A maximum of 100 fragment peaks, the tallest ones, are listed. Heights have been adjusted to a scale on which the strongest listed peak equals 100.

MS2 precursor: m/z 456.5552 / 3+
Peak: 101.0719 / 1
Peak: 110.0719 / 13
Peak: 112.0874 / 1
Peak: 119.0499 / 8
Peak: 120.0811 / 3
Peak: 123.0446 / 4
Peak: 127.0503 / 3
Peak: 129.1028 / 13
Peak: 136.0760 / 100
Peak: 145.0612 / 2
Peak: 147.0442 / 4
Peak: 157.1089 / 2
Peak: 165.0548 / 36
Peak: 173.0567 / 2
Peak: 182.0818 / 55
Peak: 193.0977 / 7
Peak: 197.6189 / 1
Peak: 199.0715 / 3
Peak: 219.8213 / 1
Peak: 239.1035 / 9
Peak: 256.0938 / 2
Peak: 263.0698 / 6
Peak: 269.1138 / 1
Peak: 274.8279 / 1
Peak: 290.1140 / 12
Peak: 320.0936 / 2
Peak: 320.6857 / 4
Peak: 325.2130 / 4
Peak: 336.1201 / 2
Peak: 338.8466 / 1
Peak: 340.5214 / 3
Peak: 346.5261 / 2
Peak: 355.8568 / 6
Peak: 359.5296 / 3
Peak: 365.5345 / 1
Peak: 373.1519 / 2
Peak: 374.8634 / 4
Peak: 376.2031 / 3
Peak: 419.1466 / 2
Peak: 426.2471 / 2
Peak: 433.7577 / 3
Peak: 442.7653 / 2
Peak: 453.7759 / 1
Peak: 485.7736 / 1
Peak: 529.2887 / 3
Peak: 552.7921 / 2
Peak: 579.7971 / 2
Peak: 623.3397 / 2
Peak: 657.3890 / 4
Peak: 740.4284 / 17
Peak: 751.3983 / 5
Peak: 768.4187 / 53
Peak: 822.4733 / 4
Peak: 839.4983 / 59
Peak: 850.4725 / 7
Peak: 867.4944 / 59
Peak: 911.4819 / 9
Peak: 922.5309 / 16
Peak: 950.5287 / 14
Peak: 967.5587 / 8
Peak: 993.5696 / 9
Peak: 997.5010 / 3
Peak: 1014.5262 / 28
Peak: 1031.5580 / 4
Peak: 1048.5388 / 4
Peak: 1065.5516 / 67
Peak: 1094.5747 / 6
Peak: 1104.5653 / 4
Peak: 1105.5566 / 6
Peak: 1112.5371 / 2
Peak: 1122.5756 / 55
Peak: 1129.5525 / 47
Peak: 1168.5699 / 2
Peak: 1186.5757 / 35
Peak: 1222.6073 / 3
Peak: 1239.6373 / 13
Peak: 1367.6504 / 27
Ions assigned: 136.0760 (Y immonium), 1065.5516 (b_9-CH4SO), 839.4983 (a_7), 867.4944 (b_7), 1122.5756 (b_10-CH4SO), 182.0818 (y_1), 768.4187 (b_6), 1129.5525 (b_9), 1186.5757 (b_10), 1014.5262 (b_8), 1367.6504 (precursor), 740.4284 (a_6), 950.5287 (b_8-CH4SO), 239.1035 (y_2), 850.4725 (b_7-NH3), 263.0698 (int. M(+15.99)D), 751.3983 (b_6-NH3), 320.6857 (b_5++), 120.0811 (b_2-NH3++), 376.2031 (b_6-NH3++), 997.5010 (b_8-NH3), 623.3397 (b_5-NH3), 1112.5371 (b_9-NH3), 173.0567 (int. DG), 1168.5699 (b_10-H2O), 320.0936 (int. M(+15.99)DG), 336.1201 (y_3-H2O), 145.0612 (int. DG-CO), 101.0719 (Q immonium), 112.0874 (R-NH3 immonium)
Sequence: RVRNNQVM(+15.99)DGY (0.99)
Formula: C55H90N20O19S
Monoisotopic mass: 1366.6412 Da
Precursor error: +1.9 ppm
Explained intensity: 73%
Bond coverage: 6 of 10

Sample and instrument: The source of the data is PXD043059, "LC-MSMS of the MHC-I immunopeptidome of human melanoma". Sample organism: Homo sapiens. Measurement was carried out with no protease digestion. What were the spectra measured on? orbitrap.